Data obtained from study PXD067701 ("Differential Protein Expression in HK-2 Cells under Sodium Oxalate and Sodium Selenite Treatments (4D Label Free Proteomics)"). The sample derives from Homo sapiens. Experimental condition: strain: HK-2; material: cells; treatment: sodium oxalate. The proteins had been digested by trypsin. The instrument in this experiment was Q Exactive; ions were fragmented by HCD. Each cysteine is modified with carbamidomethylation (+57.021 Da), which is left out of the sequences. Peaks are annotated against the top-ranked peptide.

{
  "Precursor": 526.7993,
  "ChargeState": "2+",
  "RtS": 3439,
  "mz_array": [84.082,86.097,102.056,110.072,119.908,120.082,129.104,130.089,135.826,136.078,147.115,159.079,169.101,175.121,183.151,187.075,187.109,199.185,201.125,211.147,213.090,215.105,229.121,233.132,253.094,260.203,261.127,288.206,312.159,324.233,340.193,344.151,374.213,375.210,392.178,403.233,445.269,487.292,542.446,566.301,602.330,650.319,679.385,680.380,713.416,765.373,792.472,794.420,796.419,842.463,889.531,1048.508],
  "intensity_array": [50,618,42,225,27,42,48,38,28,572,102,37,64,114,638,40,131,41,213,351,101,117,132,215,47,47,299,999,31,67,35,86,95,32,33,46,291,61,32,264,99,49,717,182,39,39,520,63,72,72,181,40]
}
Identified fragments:
175.121  y1+
288.206  y2+
403.233  y3+
566.301  y4+
679.385  y5+
340.193  y5++
792.472  y6+
889.531  y7+
445.269  y7++
261.127  b2+
374.213  b3+
487.292  b4+
233.132  a2+
183.151  int(PI-CO)
201.125  int(DI-CO)
211.147  int(PI)
229.121  int(DI)
324.233  int(PII)
602.330  int(PIIYD)
86.097  imm. L/I
136.078  imm. Y
Best match: YPIIYDIR
Certainty: 99%
Modifications: none | Elemental formula: C51H77N11O13 | Error: +13.1 ppm | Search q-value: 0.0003 | Measured neutral mass: 1051.584 Da | Cleavage: one end was not made by the enzyme | Order not shown by the fragments: none